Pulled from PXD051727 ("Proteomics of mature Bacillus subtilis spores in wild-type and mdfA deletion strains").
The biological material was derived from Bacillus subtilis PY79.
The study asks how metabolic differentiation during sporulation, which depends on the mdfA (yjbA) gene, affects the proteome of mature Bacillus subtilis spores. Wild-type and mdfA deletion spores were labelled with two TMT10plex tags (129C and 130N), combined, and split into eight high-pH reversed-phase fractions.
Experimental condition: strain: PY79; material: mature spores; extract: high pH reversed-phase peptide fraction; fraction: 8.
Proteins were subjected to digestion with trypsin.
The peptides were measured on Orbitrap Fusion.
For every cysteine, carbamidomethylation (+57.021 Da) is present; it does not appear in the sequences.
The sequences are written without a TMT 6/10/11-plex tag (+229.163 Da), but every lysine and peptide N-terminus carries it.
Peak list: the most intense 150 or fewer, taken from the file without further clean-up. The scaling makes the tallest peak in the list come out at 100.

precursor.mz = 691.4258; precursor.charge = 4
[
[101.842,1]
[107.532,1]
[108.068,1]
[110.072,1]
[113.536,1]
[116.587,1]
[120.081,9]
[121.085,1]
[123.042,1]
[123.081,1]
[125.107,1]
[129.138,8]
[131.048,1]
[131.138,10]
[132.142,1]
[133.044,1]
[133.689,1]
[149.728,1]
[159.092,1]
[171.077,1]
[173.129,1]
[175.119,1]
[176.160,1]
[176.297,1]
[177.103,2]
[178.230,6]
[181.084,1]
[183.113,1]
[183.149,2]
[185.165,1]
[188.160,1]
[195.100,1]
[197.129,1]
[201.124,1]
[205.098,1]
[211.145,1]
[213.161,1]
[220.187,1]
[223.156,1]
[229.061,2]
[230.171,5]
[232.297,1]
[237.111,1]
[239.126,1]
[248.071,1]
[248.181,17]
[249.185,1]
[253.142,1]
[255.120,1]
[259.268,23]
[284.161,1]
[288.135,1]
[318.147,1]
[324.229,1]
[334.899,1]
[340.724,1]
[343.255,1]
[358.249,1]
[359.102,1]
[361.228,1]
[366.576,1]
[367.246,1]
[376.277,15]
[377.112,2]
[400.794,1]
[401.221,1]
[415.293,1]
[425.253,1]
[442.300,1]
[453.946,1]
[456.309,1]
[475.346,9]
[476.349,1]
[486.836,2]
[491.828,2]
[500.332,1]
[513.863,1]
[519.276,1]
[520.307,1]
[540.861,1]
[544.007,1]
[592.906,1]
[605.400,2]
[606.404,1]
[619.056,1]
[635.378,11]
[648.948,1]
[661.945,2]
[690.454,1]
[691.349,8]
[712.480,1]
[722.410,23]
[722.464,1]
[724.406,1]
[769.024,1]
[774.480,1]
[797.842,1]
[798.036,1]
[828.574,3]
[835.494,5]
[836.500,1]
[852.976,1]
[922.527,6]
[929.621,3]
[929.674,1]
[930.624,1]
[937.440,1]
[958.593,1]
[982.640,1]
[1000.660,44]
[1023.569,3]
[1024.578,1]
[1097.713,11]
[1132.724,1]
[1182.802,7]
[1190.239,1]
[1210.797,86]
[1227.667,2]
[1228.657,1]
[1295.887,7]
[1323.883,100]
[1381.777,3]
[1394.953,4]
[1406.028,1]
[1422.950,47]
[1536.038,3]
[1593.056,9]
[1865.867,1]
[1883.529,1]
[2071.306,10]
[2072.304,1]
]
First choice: KAGITAPILVLGFTSLSCVK
ID confidence: 99%
Runners-up: none
Mods: only the fixed ones; Molecular formula: C119[13C]12H223N26[15N]3O32S; Monoisotopic mass: 2761.6748 Da; Backbone bonds with an ion: 17 of 19; Protein match: Alanine racemase 2 (alr2, P94494)
Peaks accounted for: {"120.081": "immonium F", "121.085": "immonium F+i", "129.138": "tag reporter", "131.138": "tag reporter", "132.142": "tag reporter+i", "133.044": "immonium C(cam)", "173.129": "internal SL-CO", "177.103": "internal GF-CO", "183.113": "internal SL-H2O", "183.149": "internal PI-CO", "185.165": "internal LV-CO", "201.124": "internal SL", "205.098": "internal GF", "211.145": "internal PI", "213.161": "internal LV", "230.171": "whole tag", "248.071": "internal SC", "324.229": "internal PIL", "358.249": "b3²⁺", "376.277": "y1", "456.309": "b5-H2O²⁺", "475.346": "y2", "476.349": "y2+i", "491.828": "b6-H2O²⁺", "635.378": "y3", "722.410": "y4", "828.574": "b4", "835.494": "y5", "836.500": "y5+i", "922.527": "y6", "929.621": "b5", "930.624": "b5+i", "982.640": "b6-H2O", "1000.660": "b6", "1023.569": "y7", "1024.578": "y7+i", "1097.713": "b7", "1182.802": "a8", "1210.797": "b8", "1227.667": "y9", "1295.887": "a9", "1323.883": "b9", "1394.953": "a10", "1422.950": "b10", "1536.038": "b11", "1593.056": "b12"}